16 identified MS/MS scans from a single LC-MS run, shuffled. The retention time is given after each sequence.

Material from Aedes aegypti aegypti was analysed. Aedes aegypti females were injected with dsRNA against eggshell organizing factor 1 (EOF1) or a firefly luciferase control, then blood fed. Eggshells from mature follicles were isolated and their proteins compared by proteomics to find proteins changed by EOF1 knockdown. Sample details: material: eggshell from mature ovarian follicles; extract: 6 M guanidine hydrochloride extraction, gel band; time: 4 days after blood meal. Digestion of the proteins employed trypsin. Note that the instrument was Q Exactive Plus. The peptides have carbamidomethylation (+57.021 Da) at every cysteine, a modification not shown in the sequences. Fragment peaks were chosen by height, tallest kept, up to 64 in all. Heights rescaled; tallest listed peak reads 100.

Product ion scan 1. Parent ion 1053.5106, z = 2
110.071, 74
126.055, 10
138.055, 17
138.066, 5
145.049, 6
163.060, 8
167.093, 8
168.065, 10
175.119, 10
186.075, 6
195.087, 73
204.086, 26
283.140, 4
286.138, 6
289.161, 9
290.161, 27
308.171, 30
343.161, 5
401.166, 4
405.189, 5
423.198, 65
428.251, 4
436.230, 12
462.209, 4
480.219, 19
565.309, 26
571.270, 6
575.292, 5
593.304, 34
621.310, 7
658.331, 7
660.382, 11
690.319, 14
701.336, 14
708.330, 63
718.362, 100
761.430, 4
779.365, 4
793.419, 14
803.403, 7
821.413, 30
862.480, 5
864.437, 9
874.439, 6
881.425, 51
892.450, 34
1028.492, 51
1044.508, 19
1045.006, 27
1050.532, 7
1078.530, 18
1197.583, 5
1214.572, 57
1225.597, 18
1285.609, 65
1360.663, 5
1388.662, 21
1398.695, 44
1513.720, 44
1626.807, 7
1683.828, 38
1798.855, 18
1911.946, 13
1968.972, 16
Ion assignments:
110.071: imm. H
167.093: a2
175.119: y1
195.087: b2
283.140: int(PGQ)
286.138: int(GLD)
289.161: y3
290.161: b3-H2O
308.171: b3
343.161: int(GLDG)
401.166: int(DGID)
405.189: b4-H2O
423.198: b4
436.230: y4
462.209: b5-H2O
480.219: b5
565.309: a6
575.292: b6-H2O
593.304: b6
621.310: y6
690.319: b7-H2O
701.336: y7-NH3
708.330: b7
718.362: y7
793.419: a8
803.403: b8-H2O
821.413: b8
874.439: b9-H2O
881.425: y8
892.450: b9
1028.492: y9
1044.508: p-H2O^2
1045.006: p-NH3^2
1050.532: a10
1078.530: b10
1214.572: y10
1225.597: b11
1285.609: y11
1360.663: a12
1388.662: b12
1398.695: y12
1513.720: y13
1626.807: y14
1683.828: y15
1798.855: y16
1911.946: y17
1968.972: y18
Plausible peptides:
#1 HGLDGIDIAWFYPGQFGGR	0.99
Eluted at 141.4 min

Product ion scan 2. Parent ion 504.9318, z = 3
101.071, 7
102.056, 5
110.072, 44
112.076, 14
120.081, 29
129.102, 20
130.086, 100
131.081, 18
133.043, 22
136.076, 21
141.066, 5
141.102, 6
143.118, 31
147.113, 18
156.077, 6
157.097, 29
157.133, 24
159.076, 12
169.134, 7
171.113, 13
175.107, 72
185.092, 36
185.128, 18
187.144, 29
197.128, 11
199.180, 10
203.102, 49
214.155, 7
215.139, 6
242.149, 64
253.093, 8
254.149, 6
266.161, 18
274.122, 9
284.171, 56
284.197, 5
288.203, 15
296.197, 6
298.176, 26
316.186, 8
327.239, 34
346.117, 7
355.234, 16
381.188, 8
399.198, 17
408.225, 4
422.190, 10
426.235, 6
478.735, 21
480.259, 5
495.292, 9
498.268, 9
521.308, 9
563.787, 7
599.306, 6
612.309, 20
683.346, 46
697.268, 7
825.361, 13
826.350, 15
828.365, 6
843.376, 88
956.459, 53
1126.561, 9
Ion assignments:
110.072: imm. H
129.102: y1-H2O
130.086: y1-NH3
133.043: imm. C(cam)
143.118: int(GI-CO)
147.113: y1
157.133: int(LA-CO)
171.113: int(GI)
175.107: a2
185.092: b2-H2O
185.128: int(LA)
187.144: int(TL-CO)
197.128: int(TL-H2O)
203.102: b2
215.139: int(TL)
242.149: int(LAG)
253.093: int(DH)
266.161: y2-H2O
274.122: int(IC)
284.171: y2
284.197: int(GII)
298.176: b3-H2O
316.186: b3
346.117: int(CAN)
355.234: int(LAGI)
381.188: y3-H2O
399.198: y3
422.190: y7^2
426.235: b5-H2O
478.735: y8^2
480.259: y4-H2O
498.268: y4
563.787: y10^2
599.306: y11^2
612.309: y5
683.346: y6
825.361: y7-H2O
826.350: y7-NH3
843.376: y7
956.459: y8
1126.561: y10
Plausible peptides:
#1 TTLAGIICANVDHK	0.99
Eluted at 96.9 min

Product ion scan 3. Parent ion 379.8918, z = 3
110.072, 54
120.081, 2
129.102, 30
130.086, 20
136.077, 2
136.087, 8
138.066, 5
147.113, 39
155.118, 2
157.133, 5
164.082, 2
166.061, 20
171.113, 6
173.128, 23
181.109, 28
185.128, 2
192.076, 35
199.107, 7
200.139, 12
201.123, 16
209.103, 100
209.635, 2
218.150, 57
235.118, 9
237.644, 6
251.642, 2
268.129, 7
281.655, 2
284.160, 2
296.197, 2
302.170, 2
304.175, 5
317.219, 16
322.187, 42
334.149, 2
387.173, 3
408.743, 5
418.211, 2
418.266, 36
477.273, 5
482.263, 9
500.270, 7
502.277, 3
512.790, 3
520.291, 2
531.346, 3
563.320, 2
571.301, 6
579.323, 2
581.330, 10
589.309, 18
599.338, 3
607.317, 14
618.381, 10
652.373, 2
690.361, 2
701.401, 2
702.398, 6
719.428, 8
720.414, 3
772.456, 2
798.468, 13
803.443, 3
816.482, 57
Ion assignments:
110.072: imm. H
129.102: y1-H2O
130.086: y1-NH3
147.113: y1
157.133: a2
171.113: int(VA)
181.109: int(AH-CO)
185.128: b2
199.107: int(PT)
200.139: y2-H2O
201.123: y2-NH3
209.103: int(AH)
209.635: y4^2
218.150: y2
235.118: int(HP)
251.642: b5-H2O^2
284.160: int(TSL-H2O)
302.170: int(TSL)
304.175: b3-H2O
317.219: y3
322.187: b3
408.743: y8^2
418.266: y4
477.273: y9^2
500.270: int(PTSLT)
502.277: b5-H2O
512.790: y10^2
520.291: b5
531.346: y5
579.323: a6
589.309: b6-H2O
599.338: int(PTSLTV)
607.317: b6
618.381: y6
702.398: b7-H2O
719.428: y7
798.468: y8-H2O
803.443: b8-H2O
816.482: y8
Plausible peptides:
#1 IAHPTSLTVAK	0.99
Eluted at 39.1 min

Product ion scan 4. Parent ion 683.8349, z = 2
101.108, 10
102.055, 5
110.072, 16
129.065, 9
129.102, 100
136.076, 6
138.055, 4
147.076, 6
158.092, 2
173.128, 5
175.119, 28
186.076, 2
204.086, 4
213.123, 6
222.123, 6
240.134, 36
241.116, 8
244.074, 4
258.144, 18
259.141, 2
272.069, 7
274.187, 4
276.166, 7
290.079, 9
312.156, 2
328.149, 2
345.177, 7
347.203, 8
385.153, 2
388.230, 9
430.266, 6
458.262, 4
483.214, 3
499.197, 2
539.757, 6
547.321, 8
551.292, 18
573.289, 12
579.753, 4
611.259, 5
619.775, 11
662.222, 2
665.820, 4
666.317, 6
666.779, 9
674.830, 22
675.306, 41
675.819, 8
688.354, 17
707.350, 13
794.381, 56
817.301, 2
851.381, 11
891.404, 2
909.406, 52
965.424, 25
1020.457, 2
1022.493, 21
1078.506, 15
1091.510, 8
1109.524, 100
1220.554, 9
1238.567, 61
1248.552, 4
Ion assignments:
101.108: a1
102.055: imm. E
158.092: y1-NH3
175.119: y1
240.134: b2-H2O
241.116: b2-NH3
258.144: b2
259.141: y2-NH3
276.166: y2
328.149: b3-NH3
345.177: b3
347.203: y3
430.266: a4
458.262: b4
547.321: y5
573.289: b5
674.830: p-H2O^2
707.350: y6
794.381: y7
891.404: y8-H2O
909.406: y8
1020.457: b9
1022.493: y9
1091.510: b10
1109.524: y10
1220.554: y11-H2O
1238.567: y11
Plausible peptides:
#1 KESLDSCSLATR	0.99
Eluted at 38.6 min

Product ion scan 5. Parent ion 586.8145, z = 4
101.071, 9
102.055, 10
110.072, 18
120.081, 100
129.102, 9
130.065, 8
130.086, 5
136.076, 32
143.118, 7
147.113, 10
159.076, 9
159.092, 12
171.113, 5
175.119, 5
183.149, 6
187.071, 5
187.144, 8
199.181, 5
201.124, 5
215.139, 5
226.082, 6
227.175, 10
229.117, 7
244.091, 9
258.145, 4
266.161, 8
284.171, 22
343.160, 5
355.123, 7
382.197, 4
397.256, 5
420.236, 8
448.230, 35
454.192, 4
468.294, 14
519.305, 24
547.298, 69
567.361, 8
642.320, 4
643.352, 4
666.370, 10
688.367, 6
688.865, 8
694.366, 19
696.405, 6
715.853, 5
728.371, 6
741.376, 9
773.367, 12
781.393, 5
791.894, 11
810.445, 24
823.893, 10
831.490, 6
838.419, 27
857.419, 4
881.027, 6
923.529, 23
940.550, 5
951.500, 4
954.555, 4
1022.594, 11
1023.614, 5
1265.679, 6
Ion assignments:
101.071: imm. Q
102.055: imm. E
110.072: imm. H
120.081: imm. F
129.102: y1-H2O
130.086: y1-NH3
136.076: imm. Y
143.118: int(AV-CO)
147.113: y1
171.113: int(AV)
201.124: int(EV-CO)
226.082: int(NE-H2O)
229.117: int(EV)
244.091: int(NE)
258.145: int(SGL)
266.161: y2-H2O
284.171: y2
343.160: int(NEV)
382.197: b7-H2O^2
397.256: y3
420.236: a4
448.230: b4
468.294: y4
519.305: a5
547.298: b5
567.361: y5
666.370: a6
688.367: y12-H2O^2
688.865: y12-NH3^2
694.366: b6
696.405: y6
781.393: b7
810.445: y7
838.419: b8
923.529: y8
951.500: b9
1022.594: y9
1265.679: y11
Plausible peptides:
#1 RGYAVFSGLQNEVINEVAIHK	0.99
Eluted at 130.2 min

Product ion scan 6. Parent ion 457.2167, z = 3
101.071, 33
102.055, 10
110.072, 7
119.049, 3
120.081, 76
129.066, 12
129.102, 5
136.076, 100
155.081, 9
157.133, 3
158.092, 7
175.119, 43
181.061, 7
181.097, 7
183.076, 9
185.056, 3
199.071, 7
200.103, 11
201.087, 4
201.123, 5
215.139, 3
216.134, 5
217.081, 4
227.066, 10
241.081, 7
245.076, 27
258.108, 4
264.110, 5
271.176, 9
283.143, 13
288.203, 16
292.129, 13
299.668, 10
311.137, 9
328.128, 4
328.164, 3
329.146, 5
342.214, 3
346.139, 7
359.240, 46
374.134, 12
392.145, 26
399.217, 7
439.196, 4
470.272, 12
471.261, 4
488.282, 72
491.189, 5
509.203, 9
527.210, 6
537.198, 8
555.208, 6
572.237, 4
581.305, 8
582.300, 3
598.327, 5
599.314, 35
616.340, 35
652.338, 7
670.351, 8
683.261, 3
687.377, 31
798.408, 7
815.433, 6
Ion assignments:
101.071: imm. Q
102.055: a1
120.081: imm. F
136.076: imm. Y
158.092: y1-NH3
175.119: y1
183.076: int(EA-H2O)
200.103: int(QA)
201.087: int(EA)
217.081: a2
227.066: b2-H2O
245.076: b2
258.108: int(QE)
271.176: y2-NH3
283.143: int(FY-CO)
288.203: y2
292.129: int(YQ)
299.668: y5-H2O^2
311.137: int(FY)
329.146: int(AQE)
342.214: y3-NH3
359.240: y3
374.134: b3-H2O
392.145: b3
399.217: y7-H2O^2
439.196: int(FYQ)
470.272: y4-H2O
488.282: y4
527.210: a4
537.198: b4-H2O
555.208: b4
598.327: y5-H2O
599.314: y5-NH3
616.340: y5
670.351: y6-NH3
683.261: b5
687.377: y6
798.408: y7-NH3
815.433: y7
Plausible peptides:
#1 EDFYQAQEALR	0.99
Eluted at 87.6 min

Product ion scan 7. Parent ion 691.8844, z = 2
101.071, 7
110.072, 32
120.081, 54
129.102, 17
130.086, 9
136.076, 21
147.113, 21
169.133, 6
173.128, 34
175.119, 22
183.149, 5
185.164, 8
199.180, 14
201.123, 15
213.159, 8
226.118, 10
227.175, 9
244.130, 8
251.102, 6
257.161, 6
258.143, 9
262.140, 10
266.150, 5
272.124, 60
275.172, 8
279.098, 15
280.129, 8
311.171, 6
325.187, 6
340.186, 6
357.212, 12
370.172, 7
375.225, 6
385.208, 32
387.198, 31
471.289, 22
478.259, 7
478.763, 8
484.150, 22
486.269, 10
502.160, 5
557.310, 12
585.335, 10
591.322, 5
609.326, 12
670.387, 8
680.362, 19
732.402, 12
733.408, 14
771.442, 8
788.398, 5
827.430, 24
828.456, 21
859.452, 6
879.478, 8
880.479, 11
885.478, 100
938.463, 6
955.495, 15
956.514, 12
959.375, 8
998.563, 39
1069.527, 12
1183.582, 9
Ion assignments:
175.119: y1
244.130: a3
272.124: b3
357.212: a4
370.172: y3-NH3
385.208: b4
387.198: y3
486.269: y4
557.310: y5
670.387: y6
771.442: y7
828.456: y8
885.478: y9
998.563: y10
Plausible peptides:
#1 GDVLIGGTIAVPDR	0.99
Eluted at 112.2 min

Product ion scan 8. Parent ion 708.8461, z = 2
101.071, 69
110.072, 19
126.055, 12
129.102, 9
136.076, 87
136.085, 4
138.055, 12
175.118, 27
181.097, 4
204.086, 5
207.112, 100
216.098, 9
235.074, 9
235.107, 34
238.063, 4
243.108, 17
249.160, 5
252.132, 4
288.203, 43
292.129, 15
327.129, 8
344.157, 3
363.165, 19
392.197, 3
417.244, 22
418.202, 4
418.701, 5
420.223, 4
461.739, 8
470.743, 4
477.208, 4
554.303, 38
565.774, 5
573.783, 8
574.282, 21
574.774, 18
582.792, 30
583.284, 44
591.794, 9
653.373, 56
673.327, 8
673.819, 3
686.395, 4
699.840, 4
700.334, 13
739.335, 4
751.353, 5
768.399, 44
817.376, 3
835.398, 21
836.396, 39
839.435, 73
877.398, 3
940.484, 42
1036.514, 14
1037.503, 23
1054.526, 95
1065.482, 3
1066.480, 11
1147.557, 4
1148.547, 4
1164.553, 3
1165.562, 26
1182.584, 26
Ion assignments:
101.071: imm. Q
110.072: imm. H
136.076: imm. Y
175.118: y1
207.112: a2
216.098: int(NT)
235.107: b2
243.108: int(QN)
288.203: y2
292.129: int(YQ)
344.157: int(QNT)
363.165: b3
417.244: y3
420.223: y7^2
461.739: y8-H2O^2
470.743: y8^2
477.208: b4
554.303: y4
582.792: y10-H2O^2
583.284: y10-NH3^2
591.794: y10^2
653.373: y5
673.327: y11^2
699.840: p-H2O^2
700.334: p-NH3^2
768.399: y6
839.435: y7
940.484: y8
1036.514: y9-H2O
1037.503: y9-NH3
1054.526: y9
1165.562: y10-NH3
1182.584: y10
Plausible peptides:
#1 AYQNTADVHEIR	0.99
Eluted at 38.7 min

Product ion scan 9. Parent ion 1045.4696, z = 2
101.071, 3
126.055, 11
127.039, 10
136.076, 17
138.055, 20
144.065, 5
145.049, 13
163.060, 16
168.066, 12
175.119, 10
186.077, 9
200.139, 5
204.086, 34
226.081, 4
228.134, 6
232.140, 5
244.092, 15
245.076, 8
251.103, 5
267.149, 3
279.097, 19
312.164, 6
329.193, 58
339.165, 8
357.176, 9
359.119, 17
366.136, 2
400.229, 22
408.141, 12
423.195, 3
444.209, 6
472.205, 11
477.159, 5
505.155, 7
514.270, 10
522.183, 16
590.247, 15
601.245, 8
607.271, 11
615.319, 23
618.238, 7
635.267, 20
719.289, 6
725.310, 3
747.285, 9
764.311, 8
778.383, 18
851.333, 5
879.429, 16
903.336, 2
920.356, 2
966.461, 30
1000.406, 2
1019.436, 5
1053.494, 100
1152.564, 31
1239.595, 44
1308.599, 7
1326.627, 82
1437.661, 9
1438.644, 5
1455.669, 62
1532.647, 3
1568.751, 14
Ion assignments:
136.076: imm. Y
175.119: y1
200.139: int(NL-CO)
226.081: int(EN-H2O)
228.134: int(NL)
232.140: y2
244.092: int(EN)
245.076: int(DE)
251.103: a2
279.097: b2
312.164: y3-NH3
329.193: y3
339.165: int(ENL-H2O)
357.176: int(ENL)
359.119: int(DEN)
400.229: y4
408.141: b3
444.209: int(NLES)
472.205: int(DENL)
505.155: b4-NH3
514.270: y5
522.183: b4
607.271: a5
615.319: y6
618.238: b5-NH3
635.267: b5
747.285: b6-NH3
764.311: b6
778.383: y7
851.333: b7
879.429: y8
920.356: b8-H2O
966.461: y9
1019.436: b9-H2O
1053.494: y10
1152.564: y11
1239.595: y12
1326.627: y13
1437.661: y14-H2O
1438.644: y14-NH3
1455.669: y14
1568.751: y15
Plausible peptides:
#1 YDENLESSVSSTYTNAPGR	0.99
Eluted at 91.3 min

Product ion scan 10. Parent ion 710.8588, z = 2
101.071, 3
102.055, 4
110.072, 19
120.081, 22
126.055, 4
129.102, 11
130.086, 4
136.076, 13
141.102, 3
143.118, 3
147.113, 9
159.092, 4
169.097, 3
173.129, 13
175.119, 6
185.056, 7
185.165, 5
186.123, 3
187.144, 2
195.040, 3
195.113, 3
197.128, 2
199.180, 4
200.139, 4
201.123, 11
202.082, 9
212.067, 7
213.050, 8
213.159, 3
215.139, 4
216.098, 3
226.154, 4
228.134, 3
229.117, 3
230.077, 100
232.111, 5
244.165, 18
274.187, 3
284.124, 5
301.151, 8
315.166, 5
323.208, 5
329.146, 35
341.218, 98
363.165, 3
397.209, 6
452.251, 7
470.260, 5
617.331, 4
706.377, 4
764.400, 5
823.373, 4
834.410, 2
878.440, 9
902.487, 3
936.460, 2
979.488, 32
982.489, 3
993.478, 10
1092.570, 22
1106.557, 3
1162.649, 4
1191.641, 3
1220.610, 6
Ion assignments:
102.055: imm. E
120.081: imm. F
129.102: y1-H2O
130.086: y1-NH3
147.113: y1
185.165: int(VI-CO)
187.144: int(IT-CO)
195.113: int(PP)
197.128: int(IT-H2O)
202.082: a2
212.067: b2-H2O
213.050: b2-NH3
213.159: int(VI)
215.139: int(IT)
216.098: int(TN)
226.154: y2-H2O
230.077: b2
244.165: y2
301.151: a3
323.208: y3-H2O
329.146: b3
341.218: y3
363.165: int(TNF)
452.251: y4-H2O
470.260: y4
617.331: y5
764.400: y6
878.440: y7
979.488: y8
1092.570: y9
1191.641: y10
Plausible peptides:
#1 DNVITNFFEPPK	0.99
Eluted at 139.3 min

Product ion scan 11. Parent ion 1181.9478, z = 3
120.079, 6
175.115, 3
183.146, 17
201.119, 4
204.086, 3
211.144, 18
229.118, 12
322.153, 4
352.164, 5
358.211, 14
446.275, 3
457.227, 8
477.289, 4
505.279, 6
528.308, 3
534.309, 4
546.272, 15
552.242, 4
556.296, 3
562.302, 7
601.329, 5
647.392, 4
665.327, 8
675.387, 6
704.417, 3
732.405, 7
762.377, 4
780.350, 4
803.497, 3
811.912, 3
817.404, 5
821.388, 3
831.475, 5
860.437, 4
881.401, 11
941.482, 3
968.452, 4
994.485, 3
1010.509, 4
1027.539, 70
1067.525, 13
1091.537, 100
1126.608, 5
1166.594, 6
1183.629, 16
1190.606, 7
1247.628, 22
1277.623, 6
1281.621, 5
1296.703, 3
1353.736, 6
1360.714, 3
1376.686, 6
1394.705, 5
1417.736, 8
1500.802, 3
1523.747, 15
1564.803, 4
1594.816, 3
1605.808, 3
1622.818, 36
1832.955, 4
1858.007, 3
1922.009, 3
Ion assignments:
120.079: imm. F
211.144: int(PI)
229.118: b2
322.153: y2
352.164: int(FFG)
358.211: int(PIF)
457.227: b4
505.279: int(PIFF)
546.272: y9^2
552.242: y4
556.296: b5
562.302: int(PIFFG)
601.329: y5-CH4SO
665.327: y5
675.387: int(PIFFGL)
762.377: b14^2
780.350: y6
811.912: b15^2
817.404: y7-CH4SO
860.437: b16^2
881.401: y7
994.485: y8
1027.539: y9-CH4SO
1091.537: y9
1126.608: y10-CH4SO
1183.629: y11-CH4SO
1190.606: y10
1247.628: y11
1353.736: y13-CH4SO
1360.714: y12
1376.686: b13
1417.736: y13
1500.802: y14-CH4SO
1523.747: b14
1564.803: y14
1594.816: a15
1622.818: b15
1832.955: b17
1858.007: y17-CH4SO
1922.009: y17
Plausible peptides:
#1 VELDVGGNLQDHVFVPIFFGLGVPITDITEM[+15.9949]R	0.99
Eluted at 144.3 min

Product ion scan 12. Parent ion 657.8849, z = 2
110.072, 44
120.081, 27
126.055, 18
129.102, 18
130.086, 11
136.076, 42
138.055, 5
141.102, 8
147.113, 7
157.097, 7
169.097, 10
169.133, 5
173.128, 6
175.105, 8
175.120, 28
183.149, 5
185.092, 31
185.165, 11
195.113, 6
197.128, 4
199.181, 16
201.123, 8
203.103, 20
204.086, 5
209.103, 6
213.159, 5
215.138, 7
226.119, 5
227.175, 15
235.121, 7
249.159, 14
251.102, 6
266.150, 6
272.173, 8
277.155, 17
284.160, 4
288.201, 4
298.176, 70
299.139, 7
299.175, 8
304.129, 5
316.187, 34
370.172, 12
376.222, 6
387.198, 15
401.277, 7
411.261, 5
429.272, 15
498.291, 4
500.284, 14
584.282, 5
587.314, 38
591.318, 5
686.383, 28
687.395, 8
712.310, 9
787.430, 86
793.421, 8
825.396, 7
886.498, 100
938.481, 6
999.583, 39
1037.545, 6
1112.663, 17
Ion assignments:
173.128: int(VT-CO)
175.105: a2
175.120: y1
185.092: b2-H2O
185.165: int(IV-CO)
197.128: int(TL-H2O)
199.181: int(LI-CO)
201.123: int(VT)
203.103: b2
213.159: int(IV)
215.138: int(TL)
227.175: int(LI)
298.176: b3-H2O
316.187: b3
370.172: y3-NH3
387.198: y3
401.277: a4
411.261: b4-H2O
429.272: b4
500.284: y4
587.314: y5
686.383: y6
787.430: y7
886.498: y8
999.583: y9
1112.663: y10
Plausible peptides:
#1 TTLIVTVSLPDR	0.99
Eluted at 119.5 min

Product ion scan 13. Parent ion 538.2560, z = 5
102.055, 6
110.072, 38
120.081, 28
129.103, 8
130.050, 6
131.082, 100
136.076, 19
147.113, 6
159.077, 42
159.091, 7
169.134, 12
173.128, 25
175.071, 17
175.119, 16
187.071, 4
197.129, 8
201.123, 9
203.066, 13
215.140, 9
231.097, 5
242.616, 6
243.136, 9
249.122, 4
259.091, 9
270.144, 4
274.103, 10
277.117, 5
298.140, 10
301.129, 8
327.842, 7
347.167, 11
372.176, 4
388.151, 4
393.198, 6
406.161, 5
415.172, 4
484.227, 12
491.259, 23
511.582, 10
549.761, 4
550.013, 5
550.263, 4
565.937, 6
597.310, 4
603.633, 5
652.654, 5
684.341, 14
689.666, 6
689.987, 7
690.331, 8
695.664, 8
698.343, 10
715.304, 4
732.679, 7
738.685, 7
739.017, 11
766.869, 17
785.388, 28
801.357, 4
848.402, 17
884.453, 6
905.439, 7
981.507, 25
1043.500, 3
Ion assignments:
102.055: imm. E
110.072: imm. H
120.081: imm. F
131.082: a2
136.076: imm. Y
159.077: b2
169.134: int(PV-CO)
173.128: int(SL-CO)
175.071: int(DS-CO)
175.119: y1
187.071: int(AD)
197.129: int(PV)
201.123: int(SL)
203.066: int(DS)
215.140: int(LE-CO)
231.097: int(EE-CO)
242.616: y4^2
243.136: int(LE)
249.122: int(EF-CO)
259.091: int(EE)
274.103: b3
277.117: int(EF)
301.129: int(YH)
327.842: y9^3
347.167: y3
372.176: int(LEE)
388.151: int(EEF-H2O)
393.198: y7^2
406.161: int(EEF)
415.172: int(HYN)
484.227: y4
491.259: y9^2
511.582: y13^3
565.937: y14^3
597.310: y5
603.633: y15^3
652.654: y16^3
684.341: y6
695.664: y17^3
698.343: y12^2
738.685: y18^3
739.017: y18^3 13C
766.869: y13^2
785.388: y7
848.402: y14^2
884.453: y8
981.507: y9
Plausible peptides:
#1 SADSLEEFLYHYNHPVTSIHGDR	0.99
Eluted at 117.9 min

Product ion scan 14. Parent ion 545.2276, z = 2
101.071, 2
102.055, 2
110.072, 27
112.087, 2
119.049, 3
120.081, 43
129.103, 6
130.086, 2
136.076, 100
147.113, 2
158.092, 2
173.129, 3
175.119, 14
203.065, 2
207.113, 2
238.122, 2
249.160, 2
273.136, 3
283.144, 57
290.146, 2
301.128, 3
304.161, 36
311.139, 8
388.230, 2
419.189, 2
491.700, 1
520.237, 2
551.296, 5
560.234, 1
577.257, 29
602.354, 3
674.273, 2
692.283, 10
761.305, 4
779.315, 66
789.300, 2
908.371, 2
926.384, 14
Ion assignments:
102.055: imm. E
112.087: imm. R-NH3
120.081: imm. F
136.076: imm. Y
158.092: y1-NH3
175.119: y1
203.065: int(SD)
283.144: a2
304.161: y2
311.139: b2
419.189: y3
520.237: y4
560.234: y5-NH3
577.257: y5
674.273: y6-H2O
692.283: y6
761.305: y7-H2O
779.315: y7
908.371: y8-H2O
926.384: y8
Plausible peptides:
#1 YFSDGTDER	0.99
Eluted at 36.2 min

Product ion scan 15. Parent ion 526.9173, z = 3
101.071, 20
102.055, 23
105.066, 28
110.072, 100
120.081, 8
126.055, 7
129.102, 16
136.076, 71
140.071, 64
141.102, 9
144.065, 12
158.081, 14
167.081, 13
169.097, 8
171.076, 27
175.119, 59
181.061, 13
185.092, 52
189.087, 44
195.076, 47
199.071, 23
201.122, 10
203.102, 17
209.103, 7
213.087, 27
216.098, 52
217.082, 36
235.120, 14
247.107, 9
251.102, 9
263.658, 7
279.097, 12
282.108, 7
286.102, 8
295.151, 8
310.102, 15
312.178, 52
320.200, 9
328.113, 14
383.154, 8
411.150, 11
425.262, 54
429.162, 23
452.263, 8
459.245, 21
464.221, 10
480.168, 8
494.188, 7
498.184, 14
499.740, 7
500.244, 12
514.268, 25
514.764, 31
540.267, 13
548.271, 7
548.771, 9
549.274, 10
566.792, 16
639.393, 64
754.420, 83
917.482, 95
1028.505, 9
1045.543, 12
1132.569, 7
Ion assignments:
101.071: imm. Q
102.055: a1
110.072: imm. H
136.076: imm. Y
171.076: int(TS-H2O)
175.119: y1
189.087: int(TS)
199.071: int(TD-H2O)
203.102: a2
213.087: b2-H2O
216.098: int(SQ)
217.082: int(TD)
251.102: int(YD-CO)
263.658: y4^2
279.097: int(YD)
295.151: y2-NH3
312.178: y2
320.200: y5^2
328.113: b3-H2O
425.262: y3
429.162: b4-H2O
459.245: y7^2
494.188: int(SQYD)
514.268: y8-H2O^2
514.764: y8-NH3^2
566.792: y9^2
639.393: y5
754.420: y6
917.482: y7
1045.543: y8
1132.569: y9
Plausible peptides:
#1 ETDTSQYDLTLHR	0.99
Eluted at 65.2 min

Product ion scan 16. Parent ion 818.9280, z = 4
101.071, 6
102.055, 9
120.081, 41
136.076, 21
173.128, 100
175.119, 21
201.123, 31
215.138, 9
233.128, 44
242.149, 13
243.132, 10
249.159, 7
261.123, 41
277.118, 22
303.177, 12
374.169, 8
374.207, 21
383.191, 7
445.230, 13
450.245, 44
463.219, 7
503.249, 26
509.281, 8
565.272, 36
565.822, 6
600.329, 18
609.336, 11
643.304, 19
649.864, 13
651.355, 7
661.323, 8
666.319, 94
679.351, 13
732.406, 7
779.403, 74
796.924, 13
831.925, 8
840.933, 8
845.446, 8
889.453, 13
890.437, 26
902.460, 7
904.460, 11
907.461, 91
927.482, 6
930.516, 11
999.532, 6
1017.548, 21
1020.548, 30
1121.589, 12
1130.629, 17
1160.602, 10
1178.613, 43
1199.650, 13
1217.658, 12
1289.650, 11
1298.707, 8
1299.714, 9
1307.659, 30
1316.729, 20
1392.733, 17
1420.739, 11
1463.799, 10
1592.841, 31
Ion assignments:
101.071: imm. Q
102.055: imm. E
120.081: imm. F
136.076: imm. Y
173.128: a2
175.119: y1
201.123: b2
215.138: int(TI)
233.128: int(PY-CO)
242.149: int(QI)
243.132: int(LE)
261.123: int(PY)
277.118: int(FE)
303.177: y2
374.169: int(FEP)
374.207: int(PYL)
445.230: y7-H2O^2
450.245: y3
463.219: int(SVFE)
503.249: int(EPYL)
509.281: b10^2
565.272: y4
565.822: b11^2
600.329: b12-H2O^2
609.336: b12^2
649.864: b13-H2O^2
651.355: a7
661.323: int(PYLEGT)
666.319: y5
679.351: b7
732.406: b14^2
779.403: y6
796.924: b15^2
831.925: y14-H2O^2
840.933: y14^2
845.446: b16^2
889.453: y7-H2O
890.437: y7-NH3
904.460: b9
907.461: y7
999.532: b10-H2O
1017.548: b10
1020.548: y8
1121.589: y9
1130.629: b11
1160.602: y10-H2O
1178.613: y10
1199.650: b12-H2O
1217.658: b12
1289.650: y11-H2O
1299.714: b13-NH3
1307.659: y11
1316.729: b13
1420.739: y12
1463.799: b14
1592.841: b15
Plausible peptides:
#1 SLGNLGHPQILSVFEPYLEGTIQITDFQR	0.99
Eluted at 142.8 min